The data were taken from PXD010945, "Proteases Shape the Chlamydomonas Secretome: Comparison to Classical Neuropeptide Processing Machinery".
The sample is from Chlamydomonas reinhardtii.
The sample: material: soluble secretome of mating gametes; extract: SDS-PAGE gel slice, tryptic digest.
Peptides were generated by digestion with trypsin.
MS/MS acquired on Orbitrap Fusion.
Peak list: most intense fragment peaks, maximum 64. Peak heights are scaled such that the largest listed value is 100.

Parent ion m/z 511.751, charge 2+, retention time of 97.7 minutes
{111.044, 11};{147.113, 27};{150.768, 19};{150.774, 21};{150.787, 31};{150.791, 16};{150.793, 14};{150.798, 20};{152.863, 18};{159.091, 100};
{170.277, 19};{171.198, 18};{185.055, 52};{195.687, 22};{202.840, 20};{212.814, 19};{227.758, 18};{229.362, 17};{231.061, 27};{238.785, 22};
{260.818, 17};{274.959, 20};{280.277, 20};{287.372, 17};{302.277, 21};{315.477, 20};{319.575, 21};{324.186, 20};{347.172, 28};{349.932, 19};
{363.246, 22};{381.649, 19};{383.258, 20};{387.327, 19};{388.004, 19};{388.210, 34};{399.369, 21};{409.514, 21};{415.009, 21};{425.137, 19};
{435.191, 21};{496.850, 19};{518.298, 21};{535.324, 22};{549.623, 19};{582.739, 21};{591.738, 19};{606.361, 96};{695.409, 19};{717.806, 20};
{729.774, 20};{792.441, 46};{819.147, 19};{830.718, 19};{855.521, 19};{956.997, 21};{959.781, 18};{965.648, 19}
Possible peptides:
1) DDWAQFLK (confident, 98%)
Modified residues: none; Monoisotopic mass: 1021.4869 Da; Explained intensity: 29%; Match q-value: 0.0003; From protein: Elongation factor P (CHLRE_16g691000v5, A0A2K3CSJ6); Taxon: Chlamydomonas reinhardtii; Precursor neutral mass: 1021.487 Da
Fragment matches:
imm(W) 159.091
y5 606.361
y6 792.441
y6-NH3²⁺ 388.210
internal-AQF 347.172
y1 147.113
b2 231.061
y4 535.324
y4-NH3 518.298